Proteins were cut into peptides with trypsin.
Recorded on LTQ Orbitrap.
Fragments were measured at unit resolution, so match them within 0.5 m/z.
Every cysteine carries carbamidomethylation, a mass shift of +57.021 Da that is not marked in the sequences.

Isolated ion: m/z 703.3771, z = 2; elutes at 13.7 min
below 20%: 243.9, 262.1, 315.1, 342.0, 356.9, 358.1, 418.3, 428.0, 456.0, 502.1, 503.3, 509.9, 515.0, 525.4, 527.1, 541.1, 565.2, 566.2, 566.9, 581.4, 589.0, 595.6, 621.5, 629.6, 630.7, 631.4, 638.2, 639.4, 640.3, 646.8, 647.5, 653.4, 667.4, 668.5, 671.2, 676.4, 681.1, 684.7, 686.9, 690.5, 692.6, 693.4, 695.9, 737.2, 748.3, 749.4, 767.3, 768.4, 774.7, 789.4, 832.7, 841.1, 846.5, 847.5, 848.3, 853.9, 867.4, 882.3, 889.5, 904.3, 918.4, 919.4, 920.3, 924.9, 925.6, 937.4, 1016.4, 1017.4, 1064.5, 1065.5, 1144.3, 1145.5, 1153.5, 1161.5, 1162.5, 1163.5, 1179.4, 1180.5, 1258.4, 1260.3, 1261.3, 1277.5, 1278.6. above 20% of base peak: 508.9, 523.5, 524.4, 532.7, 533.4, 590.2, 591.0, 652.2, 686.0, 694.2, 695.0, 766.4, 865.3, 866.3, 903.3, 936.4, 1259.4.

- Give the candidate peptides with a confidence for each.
  LIDQAVNSFRDK
Reliability: near certain
Alternative assignments: n/a

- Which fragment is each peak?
  694.2 = precursor-H2O++, 590.2 = y10++, 532.7 = y9++, 766.4 = y6, 865.3 = y7, 652.2 = y5, 1259.4 = b11, 936.4 = y8, 866.3 = y7 M+1, 937.4 = y8 M+1, 1179.4 = y10, 767.3 = y6 M+1, 1260.3 = b11 M+1, 541.1 = b5, 565.2 = y4, 1180.5 = y10 M+1, 1064.5 = y9, 748.3 = y6-H2O, 653.4 = y5 M+1, 1162.5 = y10-NH3, 640.3 = b6, 342.0 = b3, 848.3 = y7-NH3, 737.2 = b7-NH3, 262.1 = y2, 918.4 = y8-H2O, 1163.5 = y10-NH3 M+1, 646.8 = y11++, 1161.5 = y10-H2O, 1065.5 = y9 M+1